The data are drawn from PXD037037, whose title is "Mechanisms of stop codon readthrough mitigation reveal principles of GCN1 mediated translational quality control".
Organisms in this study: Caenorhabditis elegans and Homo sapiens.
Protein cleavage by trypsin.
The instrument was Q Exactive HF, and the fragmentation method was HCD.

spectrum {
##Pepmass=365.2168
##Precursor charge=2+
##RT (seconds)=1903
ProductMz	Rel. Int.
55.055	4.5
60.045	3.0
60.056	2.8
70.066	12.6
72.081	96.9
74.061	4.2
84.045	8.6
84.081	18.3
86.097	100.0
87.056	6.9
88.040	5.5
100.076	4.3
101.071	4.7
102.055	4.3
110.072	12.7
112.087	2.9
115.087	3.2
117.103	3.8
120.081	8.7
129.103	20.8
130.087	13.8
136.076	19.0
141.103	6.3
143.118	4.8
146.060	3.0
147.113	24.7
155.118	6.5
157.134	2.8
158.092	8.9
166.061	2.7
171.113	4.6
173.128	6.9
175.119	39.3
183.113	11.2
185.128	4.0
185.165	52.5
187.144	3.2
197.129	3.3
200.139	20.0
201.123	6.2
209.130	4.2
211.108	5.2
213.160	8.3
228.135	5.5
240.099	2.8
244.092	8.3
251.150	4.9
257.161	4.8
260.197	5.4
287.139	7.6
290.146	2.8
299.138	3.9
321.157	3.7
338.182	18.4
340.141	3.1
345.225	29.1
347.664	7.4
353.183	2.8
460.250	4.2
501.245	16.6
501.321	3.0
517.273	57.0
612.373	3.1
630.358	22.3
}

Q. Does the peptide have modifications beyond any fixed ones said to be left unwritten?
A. Nope.

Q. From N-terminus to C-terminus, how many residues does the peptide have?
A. The peptide is 7 residues long.

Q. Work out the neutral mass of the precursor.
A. Multiplying (m/z − 1.00728) by 2 gives a neutral mass of 728.419 Da.

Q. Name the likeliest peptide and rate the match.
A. VLGDAVR, confident, 99%

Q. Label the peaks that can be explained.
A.
* 86.097 = Imm-L/I
* 72.081 = Imm-V
* 517.273 = y5
* 185.165 = a2
* 175.119 = y1
* 345.225 = y3
* 630.358 = y6
* 158.092 = y1-NH3
* 244.092 = internal-GDA
* 213.160 = b2
* 88.040 = Imm-D
* 143.118 = internal-LG-CO
* 257.161 = y2-NH3
* 171.113 = internal-LG
* 460.250 = y4
* 112.087 = Imm-R-NH3

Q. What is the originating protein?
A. Ubiquinone biosynthesis monooxygenase COQ6, mitochondrial (coq-6, O01884, Caenorhabditis elegans), residues 373 to 379.